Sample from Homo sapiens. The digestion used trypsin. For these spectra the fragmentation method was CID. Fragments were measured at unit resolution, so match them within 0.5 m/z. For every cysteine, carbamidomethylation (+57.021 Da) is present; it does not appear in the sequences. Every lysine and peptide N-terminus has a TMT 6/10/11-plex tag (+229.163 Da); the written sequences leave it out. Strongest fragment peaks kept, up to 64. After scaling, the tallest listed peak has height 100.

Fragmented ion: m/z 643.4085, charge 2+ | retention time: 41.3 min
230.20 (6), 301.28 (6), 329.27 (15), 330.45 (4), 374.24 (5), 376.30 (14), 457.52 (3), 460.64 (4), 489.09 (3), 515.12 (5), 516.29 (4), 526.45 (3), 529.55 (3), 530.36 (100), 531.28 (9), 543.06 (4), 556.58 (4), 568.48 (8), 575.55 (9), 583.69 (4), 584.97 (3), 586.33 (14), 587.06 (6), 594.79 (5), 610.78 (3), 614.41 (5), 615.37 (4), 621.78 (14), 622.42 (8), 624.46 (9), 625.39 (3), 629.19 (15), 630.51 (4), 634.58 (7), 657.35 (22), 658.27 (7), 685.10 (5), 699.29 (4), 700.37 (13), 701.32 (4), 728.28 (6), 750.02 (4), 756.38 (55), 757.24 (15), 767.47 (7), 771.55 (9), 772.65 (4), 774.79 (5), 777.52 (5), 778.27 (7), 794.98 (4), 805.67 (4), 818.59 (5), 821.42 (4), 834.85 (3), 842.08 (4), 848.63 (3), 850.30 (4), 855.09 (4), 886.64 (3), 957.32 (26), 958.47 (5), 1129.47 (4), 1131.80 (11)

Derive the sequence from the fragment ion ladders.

For precursor m/z 643.4085 and charge 2+: neutral mass 1284.802 Da.

y ladder as read from the C-terminus, with water plus a proton (19.018) as the base:
y1 376.30: +357.28 = K(+229.16)
y3 530.36: +154.06 = possibly G + P
y4 629.19: +98.83 = V
y5 700.37: +71.18 = A
y6 771.55: +71.18 = A
y7 957.32: +185.77 = W
Delta (MH+ - last y): 328.49 = V with the terminal +229.16

b series | from N-terminus | start H+ (1.007):
b1 329.27: +328.26 = V with the terminal +229.16
b3 586.33: +257.06 = possibly A + W, or C(+57.02) + P, or E + Q, or R + T
b4 657.35: +71.02 = A
b5 756.38: +99.03 = V
Remainder from the last b ion to MH+ minus water: 511.42 = an open gap

So far the sequence reads VWAAV<gap 154.06>K, with masses in place of the unread parts.

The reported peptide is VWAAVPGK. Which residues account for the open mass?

154.06 Da is PG, whose residues add up to 154.074.
The peptide's calculated mass is 1284.796 Da.

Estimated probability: 0.99
Peak assignments:
| m/z | ion |
|---|---|
| 530.36 | y3 |
| 756.38 | b5 |
| 957.32 | y7 |
| 657.35 | b4 |
| 329.27 | b1 |
| 757.24 | b5 13C |
| 629.19 | y4 |
| 586.33 | b3 |
| 376.30 | y1 |
| 700.37 | y5 |
| 771.55 | y6 |
| 531.28 | y3 13C |
| 658.27 | b4 13C |
| 301.28 | a1 |
| 958.47 | y7 13C |
| 772.65 | y6 13C |
| 701.32 | y5 13C |